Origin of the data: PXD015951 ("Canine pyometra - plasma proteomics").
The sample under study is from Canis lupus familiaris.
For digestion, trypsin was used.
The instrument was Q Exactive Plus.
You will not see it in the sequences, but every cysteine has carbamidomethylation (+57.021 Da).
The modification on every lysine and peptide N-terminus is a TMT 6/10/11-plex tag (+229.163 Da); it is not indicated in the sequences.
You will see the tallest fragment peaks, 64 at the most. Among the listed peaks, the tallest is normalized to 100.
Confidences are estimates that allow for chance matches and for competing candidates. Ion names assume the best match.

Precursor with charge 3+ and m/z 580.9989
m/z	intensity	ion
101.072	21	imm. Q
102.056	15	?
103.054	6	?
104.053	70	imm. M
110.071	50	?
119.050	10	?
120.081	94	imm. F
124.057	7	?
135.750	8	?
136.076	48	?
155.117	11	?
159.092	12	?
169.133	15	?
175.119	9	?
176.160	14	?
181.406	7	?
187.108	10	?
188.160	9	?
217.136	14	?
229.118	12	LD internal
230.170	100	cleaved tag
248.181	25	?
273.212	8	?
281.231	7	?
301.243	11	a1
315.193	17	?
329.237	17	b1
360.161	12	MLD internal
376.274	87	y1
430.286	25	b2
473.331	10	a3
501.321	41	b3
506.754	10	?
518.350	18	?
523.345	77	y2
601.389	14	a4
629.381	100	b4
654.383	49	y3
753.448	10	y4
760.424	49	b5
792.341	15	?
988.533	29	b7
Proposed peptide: VTAQMLDVMFK
Certainty: 99%
PTMs: only the fixed ones | Elemental formula: C73[13C]8H135N15[15N]2O20S2 | Calculated mass: 1739.9720 Da | Protein's organism: Canis lupus | Order taken from the database: L6-D7